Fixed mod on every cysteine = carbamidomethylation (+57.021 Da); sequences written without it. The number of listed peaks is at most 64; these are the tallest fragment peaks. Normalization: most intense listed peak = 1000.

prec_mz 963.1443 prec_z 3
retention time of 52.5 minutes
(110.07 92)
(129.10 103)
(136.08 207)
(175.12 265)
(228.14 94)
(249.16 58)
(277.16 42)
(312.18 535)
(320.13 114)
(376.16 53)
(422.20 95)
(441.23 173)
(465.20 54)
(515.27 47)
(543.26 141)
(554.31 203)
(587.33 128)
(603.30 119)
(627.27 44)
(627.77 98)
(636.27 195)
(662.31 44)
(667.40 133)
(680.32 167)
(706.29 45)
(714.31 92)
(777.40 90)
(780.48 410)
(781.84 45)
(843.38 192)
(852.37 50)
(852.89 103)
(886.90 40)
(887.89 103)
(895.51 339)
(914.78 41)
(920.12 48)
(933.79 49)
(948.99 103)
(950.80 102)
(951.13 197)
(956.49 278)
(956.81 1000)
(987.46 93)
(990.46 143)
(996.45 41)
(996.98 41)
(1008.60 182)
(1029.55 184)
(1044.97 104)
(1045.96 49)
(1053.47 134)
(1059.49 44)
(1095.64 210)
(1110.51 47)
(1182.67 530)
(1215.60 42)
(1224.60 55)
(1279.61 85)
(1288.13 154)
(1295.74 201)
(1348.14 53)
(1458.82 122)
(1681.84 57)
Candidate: (ac)-EPSASQAAELRSCYLSSLDLLLEHR
Confidence: fairly confident
Lower-ranked matches: none close
PTMs: acetylation on the N-terminus
Calculated mass: 2886.4182 Da
Mass error: -2.5 ppm
Bond coverage: 12 of 24
Explained peaks: 110.07 = imm(H) | 136.08 = imm(Y) | 175.12 = y1 | 249.16 = int. YL-CO | 277.16 = int. YL | 312.18 = y2 | 441.23 = y3 | 554.31 = y4 | 667.40 = y5 | 780.48 = y6 | 895.51 = y7 | 996.98 = b18(2+) | 1008.60 = y8 | 1095.64 = y9 | 1182.67 = y10 | 1215.60 = b22-NH3(2+) | 1295.74 = y11 | 1458.82 = y12

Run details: The sample was sourced from Homo sapiens. Fragmentation method: HCD.